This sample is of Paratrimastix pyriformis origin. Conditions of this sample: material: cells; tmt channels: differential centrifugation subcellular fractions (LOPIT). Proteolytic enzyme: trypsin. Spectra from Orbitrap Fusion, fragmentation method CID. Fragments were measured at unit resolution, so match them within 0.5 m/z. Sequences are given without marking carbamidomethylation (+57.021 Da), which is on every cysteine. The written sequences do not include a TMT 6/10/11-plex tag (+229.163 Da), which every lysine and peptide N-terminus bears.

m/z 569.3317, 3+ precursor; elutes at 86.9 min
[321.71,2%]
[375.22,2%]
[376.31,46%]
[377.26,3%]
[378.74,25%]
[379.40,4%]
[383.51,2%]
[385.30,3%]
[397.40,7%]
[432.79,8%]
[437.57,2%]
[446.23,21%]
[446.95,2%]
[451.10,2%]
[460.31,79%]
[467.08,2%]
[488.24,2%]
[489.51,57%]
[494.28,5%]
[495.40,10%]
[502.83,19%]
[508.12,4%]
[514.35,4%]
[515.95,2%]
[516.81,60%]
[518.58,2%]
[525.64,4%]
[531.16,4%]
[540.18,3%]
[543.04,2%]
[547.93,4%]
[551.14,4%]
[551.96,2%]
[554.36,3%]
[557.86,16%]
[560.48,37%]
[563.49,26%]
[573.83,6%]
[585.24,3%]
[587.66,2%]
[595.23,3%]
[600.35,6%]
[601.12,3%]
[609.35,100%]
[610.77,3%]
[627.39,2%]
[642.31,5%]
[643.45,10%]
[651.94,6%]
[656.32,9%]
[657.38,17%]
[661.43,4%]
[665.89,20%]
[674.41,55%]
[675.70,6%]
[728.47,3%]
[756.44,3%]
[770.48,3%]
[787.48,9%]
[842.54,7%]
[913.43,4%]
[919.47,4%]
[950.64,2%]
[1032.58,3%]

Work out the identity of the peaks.
376.31 -> y1 +K; 489.51 -> y2 +L; 560.48 -> y3 +A; 674.41 -> y4 +N; 787.48 -> y5 +L; 950.64 -> y6 +Y; 495.40 -> b2 +QH; 642.31 -> b3 +F; 756.44 -> b4 +N; 378.74 -> b4++; 919.47 -> b5 +Y; 460.31 -> b5++; 1032.58 -> b6 +L; 516.81 -> b6++; 573.83 -> b7++ +N; 609.35 -> b8++ +A; 665.89 -> b9++ +L; 563.49 -> precursor-H2O+++; 377.26 -> y1 iso1

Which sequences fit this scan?
QHFNYLNALK
Probability correct: 0.99